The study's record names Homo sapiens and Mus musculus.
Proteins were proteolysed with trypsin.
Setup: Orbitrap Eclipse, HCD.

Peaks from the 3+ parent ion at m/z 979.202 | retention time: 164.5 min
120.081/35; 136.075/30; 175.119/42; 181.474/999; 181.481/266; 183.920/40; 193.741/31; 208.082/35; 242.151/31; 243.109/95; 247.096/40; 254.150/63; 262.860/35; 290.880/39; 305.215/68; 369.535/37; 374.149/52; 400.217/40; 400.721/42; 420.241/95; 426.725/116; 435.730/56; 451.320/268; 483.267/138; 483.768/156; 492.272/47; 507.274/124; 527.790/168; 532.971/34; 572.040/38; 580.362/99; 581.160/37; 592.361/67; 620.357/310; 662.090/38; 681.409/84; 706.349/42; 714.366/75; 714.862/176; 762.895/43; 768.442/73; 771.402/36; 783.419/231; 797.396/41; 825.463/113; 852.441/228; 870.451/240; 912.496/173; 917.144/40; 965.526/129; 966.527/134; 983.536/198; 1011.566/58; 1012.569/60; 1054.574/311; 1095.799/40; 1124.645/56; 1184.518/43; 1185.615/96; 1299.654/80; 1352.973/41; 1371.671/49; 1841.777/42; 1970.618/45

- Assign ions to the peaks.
  y1 +K[TMTpro]: 451.320
y2 +E: 580.362
y3 +T: 681.409
y4 +S: 768.442
y5 +G: 825.463
y6 +S: 912.496
y7 +V: 1011.566
y8 +I: 1124.645
b1 +[TMTpro]-D: 420.241
b2 +S: 507.274
b3 +I: 620.357
b4 +Y: 783.419
b5 +S: 870.451
b6 +L: 983.536
b7 +A: 1054.574
b8 +M: 1185.615
b9 +N: 1299.654
b5-H2O: 852.441
b6-H2O: 965.526
a3: 592.361
int QL: 242.151
int NQ: 243.109
int MNQ: 374.149
int QLGT: 400.217
immonium Y: 136.075
intact tag: 305.215
b6-H2O+i: 966.527
y7+i: 1012.569

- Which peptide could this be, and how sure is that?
  [TMTpro]-DSIYSLAMNQLGTIIVSGSTEK[TMTpro] (confidence 0.99)

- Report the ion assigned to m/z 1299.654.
  m/z 1299.654 is due to b9, that is, the first 9 residues (DSIYSLAMN), charge 1+.

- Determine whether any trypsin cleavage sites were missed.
  There are none.